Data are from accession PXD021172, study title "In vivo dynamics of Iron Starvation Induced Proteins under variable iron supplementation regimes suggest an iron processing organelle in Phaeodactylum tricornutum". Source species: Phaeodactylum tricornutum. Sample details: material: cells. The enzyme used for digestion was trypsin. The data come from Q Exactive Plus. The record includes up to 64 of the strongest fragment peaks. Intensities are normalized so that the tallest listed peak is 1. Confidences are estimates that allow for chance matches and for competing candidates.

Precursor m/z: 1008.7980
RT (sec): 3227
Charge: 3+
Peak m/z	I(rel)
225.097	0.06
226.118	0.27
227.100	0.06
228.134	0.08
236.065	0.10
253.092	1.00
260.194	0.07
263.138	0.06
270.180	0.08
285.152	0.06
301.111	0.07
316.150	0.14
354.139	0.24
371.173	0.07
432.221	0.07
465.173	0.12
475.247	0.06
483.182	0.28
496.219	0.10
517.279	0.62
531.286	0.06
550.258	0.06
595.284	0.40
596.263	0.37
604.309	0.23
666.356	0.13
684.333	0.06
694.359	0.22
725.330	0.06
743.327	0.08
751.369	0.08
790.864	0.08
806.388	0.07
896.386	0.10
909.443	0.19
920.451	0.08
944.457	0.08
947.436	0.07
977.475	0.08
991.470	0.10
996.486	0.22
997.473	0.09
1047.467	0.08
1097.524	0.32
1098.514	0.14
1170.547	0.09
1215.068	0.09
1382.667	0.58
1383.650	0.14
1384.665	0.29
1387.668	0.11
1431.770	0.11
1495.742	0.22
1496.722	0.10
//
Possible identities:
1) DHTEIFDENGENKIGEVTSGTFSPC[Carbamidomethyl]LK	confident
Elemental formula: C129H198N34O48S; Precursor error: -3.2 ppm; Share of listed intensity explained: 56%; Cleavages seen: 14 of 26; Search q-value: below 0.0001; Source protein: Aminomethyltransferase (GDCT, B7S451); Protein positions: 348-374; Organism: Phaeodactylum tricornutum; Observed mass: 3023.372 Da; Residues the ladder does not order: D1-H2, D7-K13, G15-V17, G20-T21, P24-C25, L26-K27
Interpreted peaks: 260.194 [y2]; 517.279 [y4]; 604.309 [y5]; 751.369 [y6]; 909.443 [y8]; 996.486 [y9]; 1097.524 [y10]; 1382.667 [y13]; 1495.742 [y14]; 1215.068 [y22 2+]; 253.092 [b2]; 354.139 [b3]; 483.182 [b4]; 596.263 [b5]; 743.327 [b6]; 465.173 [b4-H2O]; 725.330 [b6-H2O]; 225.097 [a2]; 301.111 [int. ENG]; 371.173 [int. PC[Carbamidomethyl]L]